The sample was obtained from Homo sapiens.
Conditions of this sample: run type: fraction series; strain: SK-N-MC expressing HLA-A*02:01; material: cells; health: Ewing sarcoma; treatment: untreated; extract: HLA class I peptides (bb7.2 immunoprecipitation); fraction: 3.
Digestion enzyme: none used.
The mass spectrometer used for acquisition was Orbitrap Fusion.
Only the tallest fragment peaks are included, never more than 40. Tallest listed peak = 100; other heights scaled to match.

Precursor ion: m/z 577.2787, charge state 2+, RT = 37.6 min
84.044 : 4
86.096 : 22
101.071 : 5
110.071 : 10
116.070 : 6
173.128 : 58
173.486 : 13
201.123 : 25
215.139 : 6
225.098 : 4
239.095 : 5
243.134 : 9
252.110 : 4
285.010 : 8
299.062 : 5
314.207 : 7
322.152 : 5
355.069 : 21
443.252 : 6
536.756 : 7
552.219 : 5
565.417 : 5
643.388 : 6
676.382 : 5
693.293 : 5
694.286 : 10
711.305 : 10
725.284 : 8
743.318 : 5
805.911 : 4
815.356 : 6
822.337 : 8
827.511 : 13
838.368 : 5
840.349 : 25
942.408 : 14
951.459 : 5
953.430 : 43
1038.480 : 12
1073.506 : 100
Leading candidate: SLLEQENHSP (prob. 99%)
PTMs: none; Chemical formula: C48H76N14O19; Monoisotopic mass: 1152.5411 Da; Matched intensity: 55%; Bond coverage: 5 of 9; From protein: SLIT and NTRK-like protein 6 (SLITRK6, Q9H5Y7); Protein positions: 720-729; Species: Homo sapiens; Observed mass: 1152.543 Da; Residues whose order the peaks leave open: S1-L2, Q5-H8
Fragment assignments: 173.128 a2 | 953.430 y8 | 201.123 b2 | 840.349 y7 | 86.096 L/I immonium | 1038.480 b9 | 711.305 y6 | 694.286 y6-17 | 110.071 H immonium | 243.134 internal LE | 822.337 y7-18 | 314.207 b3 | 116.070 y1 | 443.252 b4 | 215.139 internal LE-28 | 951.459 b8 | 693.293 y6-18 | 101.071 Q immonium | 322.152 y3-18 | 225.098 internal HS | 84.044 E-18 immonium | 252.110 internal NH